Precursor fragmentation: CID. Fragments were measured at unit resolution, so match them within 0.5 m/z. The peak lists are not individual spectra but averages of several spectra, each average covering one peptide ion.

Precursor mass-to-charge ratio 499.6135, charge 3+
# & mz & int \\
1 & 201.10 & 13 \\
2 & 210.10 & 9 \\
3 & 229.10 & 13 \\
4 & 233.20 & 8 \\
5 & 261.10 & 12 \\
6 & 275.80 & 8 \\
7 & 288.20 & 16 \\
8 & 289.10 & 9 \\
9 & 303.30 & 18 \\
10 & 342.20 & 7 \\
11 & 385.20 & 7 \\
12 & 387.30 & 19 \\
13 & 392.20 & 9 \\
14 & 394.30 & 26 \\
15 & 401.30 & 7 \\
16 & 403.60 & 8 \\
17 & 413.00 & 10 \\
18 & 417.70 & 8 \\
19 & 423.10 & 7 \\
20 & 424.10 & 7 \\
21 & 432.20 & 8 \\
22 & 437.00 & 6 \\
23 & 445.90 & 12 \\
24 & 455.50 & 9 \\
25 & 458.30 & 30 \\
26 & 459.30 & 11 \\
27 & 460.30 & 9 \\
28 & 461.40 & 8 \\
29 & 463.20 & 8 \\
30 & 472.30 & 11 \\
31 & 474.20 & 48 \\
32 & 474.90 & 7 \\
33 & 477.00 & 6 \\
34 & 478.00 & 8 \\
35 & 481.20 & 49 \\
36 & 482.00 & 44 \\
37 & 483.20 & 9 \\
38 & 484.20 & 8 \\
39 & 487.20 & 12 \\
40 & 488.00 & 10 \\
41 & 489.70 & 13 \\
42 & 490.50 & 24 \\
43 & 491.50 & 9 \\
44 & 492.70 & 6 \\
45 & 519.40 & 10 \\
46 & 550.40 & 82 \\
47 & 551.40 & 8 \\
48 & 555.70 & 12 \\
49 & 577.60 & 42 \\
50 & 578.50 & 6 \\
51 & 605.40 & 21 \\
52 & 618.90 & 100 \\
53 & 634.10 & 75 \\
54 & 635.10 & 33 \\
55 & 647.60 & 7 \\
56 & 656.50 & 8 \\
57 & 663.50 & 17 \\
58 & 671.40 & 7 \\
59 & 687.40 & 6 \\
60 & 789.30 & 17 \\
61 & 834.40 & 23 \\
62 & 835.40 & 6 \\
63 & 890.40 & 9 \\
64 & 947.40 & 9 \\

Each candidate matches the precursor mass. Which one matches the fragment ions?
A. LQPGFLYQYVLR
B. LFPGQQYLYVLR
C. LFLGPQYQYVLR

B; LFPGQQYLYVLR. b and y ions with a match: 8 for A, 11 for B and 8 for C.

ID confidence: 99%
Peak identities: [(233.20, "a2"), (261.10, "b2"), (275.80, "y4(2+)"), (288.20, "y2"), (387.30, "y3"), (417.70, "b7(2+)"), (474.20, "b8(2+)"), (478.00, "y7(2+)"), (550.40, "y4"), (551.40, "y4+i"), (555.70, "b9(2+)"), (605.40, "b10(2+)"), (618.90, "y10(2+)"), (663.50, "y5"), (671.40, "b6"), (834.40, "b7"), (835.40, "b7+i"), (947.40, "b8")]